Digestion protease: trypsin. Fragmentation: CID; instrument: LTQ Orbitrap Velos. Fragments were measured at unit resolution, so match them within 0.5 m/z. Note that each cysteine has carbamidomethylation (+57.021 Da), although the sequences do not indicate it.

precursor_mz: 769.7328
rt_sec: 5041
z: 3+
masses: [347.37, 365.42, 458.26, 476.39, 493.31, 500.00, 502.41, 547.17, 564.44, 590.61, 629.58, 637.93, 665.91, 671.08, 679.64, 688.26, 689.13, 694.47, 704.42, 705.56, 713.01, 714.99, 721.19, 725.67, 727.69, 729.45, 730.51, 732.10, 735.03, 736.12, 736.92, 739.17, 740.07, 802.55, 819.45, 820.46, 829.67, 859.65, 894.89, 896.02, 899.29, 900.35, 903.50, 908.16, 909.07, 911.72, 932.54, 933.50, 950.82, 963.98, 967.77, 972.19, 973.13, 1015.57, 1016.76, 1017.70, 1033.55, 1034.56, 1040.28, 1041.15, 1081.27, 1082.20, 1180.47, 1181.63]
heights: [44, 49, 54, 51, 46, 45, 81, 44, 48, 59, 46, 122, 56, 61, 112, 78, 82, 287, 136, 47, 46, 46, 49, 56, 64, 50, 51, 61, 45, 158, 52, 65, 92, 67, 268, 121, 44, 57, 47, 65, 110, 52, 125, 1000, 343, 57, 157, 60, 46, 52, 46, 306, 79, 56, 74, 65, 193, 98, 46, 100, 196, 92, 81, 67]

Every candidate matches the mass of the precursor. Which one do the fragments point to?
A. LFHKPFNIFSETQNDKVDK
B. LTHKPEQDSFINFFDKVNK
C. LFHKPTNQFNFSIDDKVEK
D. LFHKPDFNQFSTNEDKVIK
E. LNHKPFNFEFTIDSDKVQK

Choice E, LNHKPFNFEFTIDSDKVQK. Totals of matched b and y ions: 1 for A, 4 for B, 6 for C, 8 for D and 23 for E.

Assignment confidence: very strong
Peaks accounted for:
y4	502.41
y6	704.42
y7	819.45
y8	932.54
y9	1033.55
y14 2+	859.65
y15 2+	908.16
y16 2+	972.19
b4	493.31
b10 2+	637.93
b15 2+	903.50
b18 2+	1081.27
y9-H2O	1015.57
b11-H2O 2+	679.64
b12-H2O 2+	736.12
y6 iso1	705.56
y7 iso1	820.46
y8 iso1	933.50
y9 iso1	1034.56